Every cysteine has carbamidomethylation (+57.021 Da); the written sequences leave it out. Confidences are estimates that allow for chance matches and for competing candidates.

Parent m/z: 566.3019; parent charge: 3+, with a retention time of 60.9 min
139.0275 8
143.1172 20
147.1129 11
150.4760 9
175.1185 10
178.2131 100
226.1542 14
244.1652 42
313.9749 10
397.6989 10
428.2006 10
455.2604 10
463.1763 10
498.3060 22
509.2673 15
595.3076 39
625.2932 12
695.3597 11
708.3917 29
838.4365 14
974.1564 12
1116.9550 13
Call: AK(+114.04)AIFENTLSTYPK, highly likely, 90%
PTMs: a diglycine remnant of ubiquitin on K2 | Formula: C77H121N19O24 | Theoretical neutral mass: 1695.8832 Da | Mass error: +0.4 ppm | Cleavages seen: 5 of 13 | Protein: Protein RRP5 homolog (PDCD11, Q14690) | Protein positions: 1780-1793 | Order not shown by the fragments: A1-I4, F5-T8, S10-Y12
Fragment annotation:
- y_1, 147.1129
- y_2, 244.1652
- y_5, 595.3076
- y_6, 708.3917
- b_4, 498.3060
- y_2-H2O, 226.1542

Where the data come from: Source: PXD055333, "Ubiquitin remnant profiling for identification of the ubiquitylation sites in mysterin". The sample under study is from Homo sapiens. Sample details: strain: HEK293T; material: cells; genotype: mysterin RING finger mutant (H4014N) overexpression; extract: K-ε-GG ubiquitin remnant peptide enrichment. Enzyme used for proteolysis: trypsin. Note that the data were acquired on Orbitrap Fusion Lumos with HCD fragmentation.